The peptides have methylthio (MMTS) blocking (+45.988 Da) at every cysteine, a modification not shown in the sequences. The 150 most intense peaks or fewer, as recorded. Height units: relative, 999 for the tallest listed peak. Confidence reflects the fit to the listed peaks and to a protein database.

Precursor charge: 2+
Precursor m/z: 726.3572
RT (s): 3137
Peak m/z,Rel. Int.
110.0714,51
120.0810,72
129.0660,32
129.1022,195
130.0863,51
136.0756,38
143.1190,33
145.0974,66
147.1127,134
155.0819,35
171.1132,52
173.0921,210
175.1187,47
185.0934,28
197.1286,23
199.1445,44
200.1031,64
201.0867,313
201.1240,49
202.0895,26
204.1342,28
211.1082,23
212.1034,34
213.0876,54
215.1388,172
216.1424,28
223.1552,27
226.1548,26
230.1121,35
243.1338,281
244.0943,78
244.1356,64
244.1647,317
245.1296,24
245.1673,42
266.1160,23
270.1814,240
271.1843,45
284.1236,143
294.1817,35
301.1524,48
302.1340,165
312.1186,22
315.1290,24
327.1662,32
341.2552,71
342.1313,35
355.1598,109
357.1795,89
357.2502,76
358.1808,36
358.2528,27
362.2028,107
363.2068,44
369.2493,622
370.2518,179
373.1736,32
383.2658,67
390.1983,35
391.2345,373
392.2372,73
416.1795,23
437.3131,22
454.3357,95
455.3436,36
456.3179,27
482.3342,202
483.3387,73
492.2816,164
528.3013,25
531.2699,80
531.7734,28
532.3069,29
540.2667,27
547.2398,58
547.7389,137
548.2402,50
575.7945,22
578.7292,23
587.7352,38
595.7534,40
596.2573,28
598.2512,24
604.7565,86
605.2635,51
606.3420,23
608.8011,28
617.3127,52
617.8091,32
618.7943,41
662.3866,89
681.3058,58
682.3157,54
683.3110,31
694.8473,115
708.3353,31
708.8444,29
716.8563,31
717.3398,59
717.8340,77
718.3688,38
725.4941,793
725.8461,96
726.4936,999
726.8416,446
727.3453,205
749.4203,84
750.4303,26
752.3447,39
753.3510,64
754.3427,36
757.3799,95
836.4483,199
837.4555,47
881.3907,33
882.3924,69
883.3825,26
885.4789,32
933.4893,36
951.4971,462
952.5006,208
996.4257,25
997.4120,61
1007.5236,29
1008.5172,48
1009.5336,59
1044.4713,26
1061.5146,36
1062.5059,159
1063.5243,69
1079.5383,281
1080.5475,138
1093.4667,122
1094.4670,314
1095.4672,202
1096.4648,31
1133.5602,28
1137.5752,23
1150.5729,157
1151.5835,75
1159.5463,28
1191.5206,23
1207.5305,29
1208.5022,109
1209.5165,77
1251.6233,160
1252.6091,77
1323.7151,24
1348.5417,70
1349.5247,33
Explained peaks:
* 147.1127 = y1 +K
* 294.1817 = y2 +F
* 391.2345 = y3 +P
* 492.2816 = y4 +T
* 662.3866 = y6 +GL
* 749.4203 = y7 +S
* 836.4483 = y8 +S
* 1079.5383 = y10 +QD
* 540.2667 = y10^2
* 1150.5729 = y11 +A
* 575.7945 = y11^2
* 1251.6233 = y12 +T
* 201.0867 = b2 +AE
* 302.1340 = b3 +T
* 373.1736 = b4 +A
* 129.1022 = y1-18
* 130.0863 = y1-17
* 1062.5059 = y10-17
* 531.2699 = y10-18^2
* 617.3127 = y12-18^2
* 284.1236 = b3-18
* 355.1598 = b4-18
* 598.2512 = b6-18
* 173.0921 = a2
* 717.8340 = p-17^2
* 301.1524 = internal-TAQ
* 315.1290 = internal-AQD
* 416.1795 = internal-TAQD
* 120.0810 = Imm-F
* 202.0895 = b2 13C
* 392.2372 = y3 13C
* 531.7734 = y10-18^2 13C
* 617.8091 = y12-18^2 13C
* 750.4303 = y7 13C
* 837.4555 = y8 13C
* 1080.5475 = y10 13C
* 1151.5835 = y11 13C
Peptide candidates:
- AETAQDSSGLTPFK (0.99)
Chemical formula: C62H98N16O24; Precursor mass error: +4.0 ppm; Order taken from the database: A1-E2, Q5-D6, G9-L10

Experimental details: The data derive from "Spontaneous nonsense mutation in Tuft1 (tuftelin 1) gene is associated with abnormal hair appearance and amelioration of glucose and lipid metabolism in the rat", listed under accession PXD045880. In terms of species, the sample is from Rattus norvegicus. The sample: strain: BXH6 recombinant inbred; material: liver; genotype: wild type. Protease used: trypsin. Fragmentation: HCD; instrument: Orbitrap Exploris 480.